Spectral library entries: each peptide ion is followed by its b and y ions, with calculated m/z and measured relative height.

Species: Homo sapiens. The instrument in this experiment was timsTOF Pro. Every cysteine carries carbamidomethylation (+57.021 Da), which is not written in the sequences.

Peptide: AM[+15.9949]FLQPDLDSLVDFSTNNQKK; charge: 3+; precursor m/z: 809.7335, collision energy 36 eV
275.208	64	y2
366.148	91	b3
479.232	45	b4
541.267	59	y9(2+)
607.291	74	b5
804.915	65	y14(2+)
819.371	73	b7
862.429	57	y15(2+)
910.955	100	y16(2+)
966.500	23	y8
974.984	67	y17(2+)
1047.482	49	b9
1081.527	34	y9
1105.060	73	y19(2+)
1180.596	22	y10

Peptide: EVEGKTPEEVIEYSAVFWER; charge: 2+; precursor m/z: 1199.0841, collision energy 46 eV
490.241	61	y3
543.277	72	b5
637.309	100	y4
644.325	74	b6
736.378	69	y5
741.378	56	b7
870.420	77	b8
894.447	60	y7
1057.510	29	y8
1098.531	64	b10
1186.553	47	y9

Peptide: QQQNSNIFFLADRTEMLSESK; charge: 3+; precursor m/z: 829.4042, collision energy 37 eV
257.124	72	b2
499.226	63	b4
540.771	46	y9(2+)
563.304	35	y5
633.803	69	y11(2+)
690.345	69	y12(2+)
763.880	100	y13(2+)
823.387	91	y7
837.414	52	y14(2+)
893.956	64	y15(2+)
962.455	29	b16(2+)
994.493	40	y17(2+)
1051.515	64	y18(2+)
1080.535	47	y9
1107.522	44	b9

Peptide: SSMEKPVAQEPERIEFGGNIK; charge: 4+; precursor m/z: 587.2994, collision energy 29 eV
431.261	44	y4
435.154	19	b4
488.283	32	y5
630.341	48	y11(2+)
635.351	39	y6
694.862	45	y12(2+)
758.891	72	y13(2+)
759.371	54	b7
764.394	37	y7
794.410	100	y14(2+)
830.408	60	b8
843.944	41	y15(2+)
892.471	74	y16(2+)
1033.579	75	y9

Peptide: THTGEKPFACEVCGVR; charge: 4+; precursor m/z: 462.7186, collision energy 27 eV
239.114	62	b2
274.187	32	y2
331.209	28	y3
340.162	58	b3
485.243	52	b9(2+)
491.239	100	y4
526.226	32	b5
565.258	75	b10(2+)
590.308	44	y5
629.780	48	b11(2+)
654.321	28	b6
751.373	29	b7
837.374	5	b15(2+)